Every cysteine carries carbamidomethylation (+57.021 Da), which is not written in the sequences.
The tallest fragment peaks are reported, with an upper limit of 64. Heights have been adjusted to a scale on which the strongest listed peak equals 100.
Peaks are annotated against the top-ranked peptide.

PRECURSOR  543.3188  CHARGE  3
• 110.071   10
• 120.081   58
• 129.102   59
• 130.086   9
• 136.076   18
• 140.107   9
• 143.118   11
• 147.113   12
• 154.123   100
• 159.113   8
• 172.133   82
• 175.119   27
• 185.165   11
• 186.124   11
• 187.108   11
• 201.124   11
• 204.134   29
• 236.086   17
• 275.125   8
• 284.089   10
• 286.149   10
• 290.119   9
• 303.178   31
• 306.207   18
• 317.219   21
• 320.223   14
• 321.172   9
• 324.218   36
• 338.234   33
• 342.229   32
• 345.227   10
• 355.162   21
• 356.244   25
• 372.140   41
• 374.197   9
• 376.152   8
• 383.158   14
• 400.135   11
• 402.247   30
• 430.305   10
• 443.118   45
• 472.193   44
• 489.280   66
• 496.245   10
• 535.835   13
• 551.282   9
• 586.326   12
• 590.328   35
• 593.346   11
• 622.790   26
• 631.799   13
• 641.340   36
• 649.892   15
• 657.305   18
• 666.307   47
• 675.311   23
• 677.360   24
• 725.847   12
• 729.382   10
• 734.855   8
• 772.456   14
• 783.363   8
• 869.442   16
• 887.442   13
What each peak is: y1-H2O (129.102), y1-NH3 (130.086), y1 (147.113), y3(2+) (159.113), y2-H2O (186.124), y2-NH3 (187.108), y2 (204.134), y3 (317.219), y4 (430.305), y10(2+) (535.835), y7 (772.456)
Suggested sequence: SDKLNGLKENVIIGK
Reliability: fairly high
Mods: none | Calculated monoisotopic mass: 1626.9305 Da | Error: +2.5 ppm | Bond coverage: 6 of 14 | Species: Mycobacterium tuberculosis | Observed mass: 1626.935 Da
Likely also present: EGDVLVHHPYDSFSTSVQR (4+), giving y1 (175.119), y2 (303.178), y3 (402.247), y4 (489.280), y5 (590.328), y6 (677.360), b8 (887.442)

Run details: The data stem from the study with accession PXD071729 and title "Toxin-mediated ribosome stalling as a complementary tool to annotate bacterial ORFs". Organism of origin: Mycobacterium tuberculosis H37Rv. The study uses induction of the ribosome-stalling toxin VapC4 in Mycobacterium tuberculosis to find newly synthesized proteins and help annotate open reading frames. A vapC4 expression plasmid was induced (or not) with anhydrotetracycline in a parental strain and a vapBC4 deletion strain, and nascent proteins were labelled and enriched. The protease used was trypsin. Instrument of acquisition: Orbitrap Eclipse.